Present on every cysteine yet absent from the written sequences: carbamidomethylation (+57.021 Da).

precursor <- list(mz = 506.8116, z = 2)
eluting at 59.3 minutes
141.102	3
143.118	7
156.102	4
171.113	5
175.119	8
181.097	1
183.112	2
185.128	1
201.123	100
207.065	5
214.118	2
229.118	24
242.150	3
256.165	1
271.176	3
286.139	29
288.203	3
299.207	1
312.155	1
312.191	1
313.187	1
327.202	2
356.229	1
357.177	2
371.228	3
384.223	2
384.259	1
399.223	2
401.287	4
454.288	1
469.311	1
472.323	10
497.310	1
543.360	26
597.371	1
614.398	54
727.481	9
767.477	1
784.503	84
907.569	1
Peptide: DIGLAAAILR 99%
Modifications: none | Monoisotopic mass: 1011.6077 Da | Bonds covered: 8 of 9 | Measured neutral mass: 1011.609 Da
Peaks accounted for: 143.118 int IG-CO; 171.113 int IG; 175.119 y1; 185.128 int LA; 201.123 a2; 214.118 int AAA; 229.118 b2; 242.150 int GLA; 256.165 int LAA; 271.176 y2-NH3; 286.139 b3; 288.203 y2; 313.187 int GLAA; 327.202 int LAAA; 371.228 a4; 384.259 y3-NH3; 399.223 b4; 401.287 y3; 472.323 y4; 543.360 y5; 597.371 y6-NH3; 614.398 y6; 727.481 y7; 767.477 y8-NH3; 784.503 y8

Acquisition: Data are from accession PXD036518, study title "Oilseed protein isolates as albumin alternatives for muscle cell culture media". Sample details: organism: Brassica napus; material: rapeseed protein isolate; extract: alkaline extraction, acid precipitation, soluble at pH 7.2, ultrafiltration 3 kDa. Peptides were produced with trypsin as the protease. MS instrument: Orbitrap Exploris 480 | fragmentation: HCD.